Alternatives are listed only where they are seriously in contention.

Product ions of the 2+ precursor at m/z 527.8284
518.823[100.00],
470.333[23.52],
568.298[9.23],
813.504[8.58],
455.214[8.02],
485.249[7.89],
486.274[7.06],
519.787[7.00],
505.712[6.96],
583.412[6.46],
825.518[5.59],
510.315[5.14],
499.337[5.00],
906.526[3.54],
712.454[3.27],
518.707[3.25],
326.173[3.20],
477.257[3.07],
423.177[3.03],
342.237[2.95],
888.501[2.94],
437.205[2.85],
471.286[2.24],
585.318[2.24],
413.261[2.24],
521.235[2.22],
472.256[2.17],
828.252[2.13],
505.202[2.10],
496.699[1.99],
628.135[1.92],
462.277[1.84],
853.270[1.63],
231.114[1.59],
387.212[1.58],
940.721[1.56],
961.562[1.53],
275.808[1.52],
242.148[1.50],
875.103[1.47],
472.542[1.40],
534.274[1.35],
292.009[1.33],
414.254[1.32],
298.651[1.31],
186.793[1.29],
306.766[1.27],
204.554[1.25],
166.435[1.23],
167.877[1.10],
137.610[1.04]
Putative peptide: QLTEIKPLL
Assignment confidence: 99%
Theoretical neutral mass: 1053.6434 Da
Backbone bonds with an ion: 6 of 8
From protein: Protein NDRG3 (NDRG3, Q9UGV2)
Location: 8-16
Organism: Homo sapiens
Measured neutral mass: 1053.642 Da
Stretches of unproven order: Q1-L2, P7-L8
Assignments:
  242.15 b2
  326.17 b3-NH3
  342.24 y3
  455.21 b4-NH3
  462.28 b8++
  470.33 y4
  518.82 precursor-H2O++
  568.30 b5-NH3
  583.41 y5
  585.32 b5
  712.45 y6
  813.50 y7
  906.53 b8-NH3

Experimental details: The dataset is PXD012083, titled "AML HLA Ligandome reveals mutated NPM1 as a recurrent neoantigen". Biological source: Homo sapiens. Experimental condition: material: peripheral blood mononuclear cells; clinical group: acute myeloid leukemia; extract: HLA-bound peptides (immunoprecipitation). The peptides were measured without protease digestion. The technique used to fragment the peptides was CID.